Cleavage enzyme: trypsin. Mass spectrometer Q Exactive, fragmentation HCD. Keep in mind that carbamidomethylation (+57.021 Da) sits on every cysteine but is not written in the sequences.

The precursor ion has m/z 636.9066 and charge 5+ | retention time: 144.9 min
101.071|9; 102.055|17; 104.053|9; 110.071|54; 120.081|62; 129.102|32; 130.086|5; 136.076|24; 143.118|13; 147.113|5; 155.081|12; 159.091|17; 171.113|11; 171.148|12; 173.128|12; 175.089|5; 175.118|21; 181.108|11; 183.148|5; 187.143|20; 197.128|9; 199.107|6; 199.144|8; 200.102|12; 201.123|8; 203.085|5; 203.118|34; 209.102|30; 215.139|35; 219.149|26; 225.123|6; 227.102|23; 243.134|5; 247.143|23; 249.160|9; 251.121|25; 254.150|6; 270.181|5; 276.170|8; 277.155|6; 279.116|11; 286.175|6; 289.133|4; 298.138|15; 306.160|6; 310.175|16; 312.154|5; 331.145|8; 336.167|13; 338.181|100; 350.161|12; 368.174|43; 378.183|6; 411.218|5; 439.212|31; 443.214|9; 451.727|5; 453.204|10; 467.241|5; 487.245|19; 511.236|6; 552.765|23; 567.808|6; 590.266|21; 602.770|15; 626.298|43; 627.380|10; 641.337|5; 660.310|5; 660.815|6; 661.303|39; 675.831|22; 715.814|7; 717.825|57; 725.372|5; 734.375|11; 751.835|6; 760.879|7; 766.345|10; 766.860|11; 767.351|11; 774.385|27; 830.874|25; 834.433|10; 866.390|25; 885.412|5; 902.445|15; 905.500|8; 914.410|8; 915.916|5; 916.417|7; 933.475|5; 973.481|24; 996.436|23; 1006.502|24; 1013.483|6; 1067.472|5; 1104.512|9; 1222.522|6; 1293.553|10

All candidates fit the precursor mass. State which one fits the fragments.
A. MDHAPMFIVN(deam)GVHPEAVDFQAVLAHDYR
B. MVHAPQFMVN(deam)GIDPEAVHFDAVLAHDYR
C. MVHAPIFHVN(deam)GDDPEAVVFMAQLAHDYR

It is C, MVHAPIFHVN(deam)GDDPEAVVFMAQLAHDYR. Tally of matched b and y ions: 6 for A, 8 for B and 27 for C.

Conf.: 0.95
Peak annotations: 101.071 is imm(Q) | 102.055 is imm(E) | 104.053 is imm(M) | 110.071 is imm(H) | 120.081 is imm(F) | 136.076 is imm(Y) | 143.118 is internal AV-CO | 171.113 is internal AV | 171.148 is internal VV-CO | 175.089 is internal MA-CO | 175.118 is y1 | 181.108 is internal HA-CO | 199.107 is internal PE-CO | 199.144 is internal VV | 200.102 is internal AQ | 203.085 is internal MA | 203.118 is a2 | 209.102 is internal HA | 219.149 is internal VF-CO | 227.102 is internal PE | 247.143 is internal VF | 251.121 is internal FM-CO | 270.181 is internal AVV | 279.116 is internal FM | 298.138 is internal PEA | 331.145 is internal MAQ | 338.181 is y2 | 350.161 is b3-H2O | 368.174 is b3 | 378.183 is internal VFM | 411.218 is a4 | 439.212 is b4 | 443.214 is y7-NH3 2+ | 451.727 is y7 2+ | 453.204 is y3 | 467.241 is b8 2+ | 487.245 is y8 2+ | 511.236 is b14 3+ | 552.765 is y9 2+ | 590.266 is y4 | 626.298 is y10 2+ | 660.310 is b12 2+ | 660.815 is b12 2+ isotope | 661.303 is y5 | 675.831 is y11 2+ | 717.825 is b13 2+ | 725.372 is y12 2+ | 760.879 is y13 2+ | 766.345 is b14 2+ | 774.385 is y6 | 830.874 is b15 2+ | 866.390 is b16 2+ | 885.412 is y7-NH3 | 902.445 is y7 | 915.916 is b17 2+ | 916.417 is b17 2+ isotope | 933.475 is b8 | 973.481 is y8 | 1104.512 is y9